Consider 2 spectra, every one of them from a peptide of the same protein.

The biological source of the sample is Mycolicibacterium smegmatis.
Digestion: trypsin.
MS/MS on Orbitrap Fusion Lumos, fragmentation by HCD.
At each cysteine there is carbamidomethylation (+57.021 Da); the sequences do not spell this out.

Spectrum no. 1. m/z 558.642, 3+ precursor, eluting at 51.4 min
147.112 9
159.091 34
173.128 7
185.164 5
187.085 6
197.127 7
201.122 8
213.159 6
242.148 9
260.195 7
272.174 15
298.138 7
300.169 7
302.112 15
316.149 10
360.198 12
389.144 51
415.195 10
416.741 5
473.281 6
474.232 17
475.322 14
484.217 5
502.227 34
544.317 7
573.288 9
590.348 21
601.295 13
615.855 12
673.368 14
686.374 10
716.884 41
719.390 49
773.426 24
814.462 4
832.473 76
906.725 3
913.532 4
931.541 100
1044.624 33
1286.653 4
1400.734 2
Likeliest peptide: GALSDWIVIEDSKIK - 99%
Peaks accounted for: 147.112 (y1), 260.195 (y2), 475.322 (y4), 590.348 (y5), 719.390 (y6), 360.198 (y6++), 832.473 (y7), 416.741 (y7++), 931.541 (y8), 1044.624 (y9), 615.855 (y10++), 673.368 (y11++), 716.884 (y12++), 773.426 (y13++), 242.148 (b3), 814.462 (y7-H2O), 913.532 (y8-H2O), 173.128 (LS-CO internal), 185.164 (IV-CO internal), 201.122 (LS internal), 213.159 (IV internal), 272.174 (WI-CO internal), 298.138 (LSD-H2O internal), 300.169 (WI internal), 302.112 (DW internal), 316.149 (LSD internal), 389.144 (SDW internal), 415.195 (DWI internal), 502.227 (LSDW internal), 159.091 (imm(W))

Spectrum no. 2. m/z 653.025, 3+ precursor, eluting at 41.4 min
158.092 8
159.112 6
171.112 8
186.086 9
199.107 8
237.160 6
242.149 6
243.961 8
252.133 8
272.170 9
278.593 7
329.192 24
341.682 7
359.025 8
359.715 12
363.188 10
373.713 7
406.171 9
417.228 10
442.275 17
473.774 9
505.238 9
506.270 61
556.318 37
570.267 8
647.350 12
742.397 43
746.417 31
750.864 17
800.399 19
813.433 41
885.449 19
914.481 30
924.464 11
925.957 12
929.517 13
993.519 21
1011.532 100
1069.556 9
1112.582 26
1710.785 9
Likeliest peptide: IKNYQVVTPTAWNIGPR - 99%
Peaks accounted for: 272.170 (y2), 329.192 (y3), 442.275 (y4), 556.318 (y5), 742.397 (y6), 813.433 (y7), 914.481 (y8), 1011.532 (y9), 506.270 (y9++), 1112.582 (y10), 647.350 (b5), 746.417 (b6), 373.713 (b6++), 473.774 (b8++), 158.092 (y1-NH3), 363.188 (y6-NH3++), 993.519 (y9-H2O), 171.112 (IG internal), 199.107 (TP internal), 406.171 (NYQ internal), 505.238 (NYQV internal), 570.267 (PTAWN internal)

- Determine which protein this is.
  Hydrogenase-2, large subunit (hybC, A0QUM7).

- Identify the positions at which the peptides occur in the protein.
  GALSDWIVIEDSKIK (444-458), IKNYQVVTPTAWNIGPR (457-473).

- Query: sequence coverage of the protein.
  6% of the sequence (30 out of 535 residues).